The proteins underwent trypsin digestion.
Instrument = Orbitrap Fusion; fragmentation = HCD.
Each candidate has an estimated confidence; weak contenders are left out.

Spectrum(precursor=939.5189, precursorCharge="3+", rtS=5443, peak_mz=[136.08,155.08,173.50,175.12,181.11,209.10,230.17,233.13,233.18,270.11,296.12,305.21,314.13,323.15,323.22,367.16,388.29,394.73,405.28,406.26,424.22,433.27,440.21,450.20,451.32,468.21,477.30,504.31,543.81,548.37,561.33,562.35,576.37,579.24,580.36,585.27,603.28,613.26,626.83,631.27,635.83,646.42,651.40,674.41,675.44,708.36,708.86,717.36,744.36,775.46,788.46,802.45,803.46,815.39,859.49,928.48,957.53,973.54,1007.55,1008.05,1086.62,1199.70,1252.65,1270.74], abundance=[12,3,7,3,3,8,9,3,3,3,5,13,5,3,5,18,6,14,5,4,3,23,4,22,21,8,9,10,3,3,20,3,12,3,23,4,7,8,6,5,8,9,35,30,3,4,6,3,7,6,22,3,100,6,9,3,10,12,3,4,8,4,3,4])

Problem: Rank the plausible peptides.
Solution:
- (+304.21)-QAGIEPGPDTYLALLNAHAEK(+304.21) | 99%

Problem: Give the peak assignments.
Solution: y1 (451.32), y2 (580.36), y3 (651.40), y4 (788.46), y4++ (394.73), y5 (859.49), y6 (973.54), y7 (1086.62), y7++ (543.81), y8 (1199.70), y9 (1270.74), y16++ (1007.55), b1 (433.27), b2 (504.31), b3 (561.33), b4 (674.41), b5 (803.46), b7 (957.53), y2-H2O (562.35), b10-H2O (1252.65), a1 (405.28), a4 (646.42), a5 (775.46), internal-PG (155.08), internal-AH-CO (181.11), internal-AH (209.10), internal-GPD (270.11), internal-PDT-H2O (296.12), internal-PDT (314.13), internal-NAH (323.15), internal-PGPD (367.16), internal-PGPDT (468.21), internal-PGPDTY (631.27), Imm-Y (136.08), cleaved tag (305.21), y16++ isotope (1008.05)

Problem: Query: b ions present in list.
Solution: b1, b2, b3, b4, b5 and b7.

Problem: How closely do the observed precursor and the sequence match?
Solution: Theoretical m/z 939.5195; mass error -0.6 ppm.

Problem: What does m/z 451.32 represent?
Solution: The signal at m/z 451.32 corresponds to y1, namely the last residue (K), charge 1+.

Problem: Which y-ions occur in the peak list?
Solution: y1, y2, y3, y4, y5, y6, y7, y8, y9 and y16.